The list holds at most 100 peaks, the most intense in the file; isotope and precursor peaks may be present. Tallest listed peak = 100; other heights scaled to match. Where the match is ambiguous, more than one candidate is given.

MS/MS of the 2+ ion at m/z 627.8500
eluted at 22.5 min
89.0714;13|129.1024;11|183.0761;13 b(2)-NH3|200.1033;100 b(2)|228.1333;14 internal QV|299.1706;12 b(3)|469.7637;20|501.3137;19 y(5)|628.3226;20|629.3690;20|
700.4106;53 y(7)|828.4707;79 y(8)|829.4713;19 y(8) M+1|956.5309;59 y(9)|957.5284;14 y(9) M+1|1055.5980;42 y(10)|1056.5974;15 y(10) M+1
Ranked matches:
1. AQVQQAQAALAR, 0.90
Modifications: none | Formula: C52H91N19O17 | Calculated mass: 1253.6840 Da | Precursor error: +1.1 ppm | Intensity explained: 84% | Cleavages seen: 5 of 11 | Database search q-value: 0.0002 | Order not shown by the fragments: A1-Q2, A6-Q7, A8-R12

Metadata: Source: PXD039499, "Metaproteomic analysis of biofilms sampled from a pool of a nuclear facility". Biofilms were scraped from the walls of a nuclear facility storage pool at four locations. Each sample was analysed once by metaproteomics to identify taxa and compare the functions of the two main genera. Recorded for this sample: organism: biofilm bacterial community (Sphingomonas, Caulobacter, Acidovorax); material: biofilm scraped from pool wall; setting: storage pool for radioactive materials in a nuclear facility. Digest: trypsin. The instrument in this experiment was Q Exactive HF.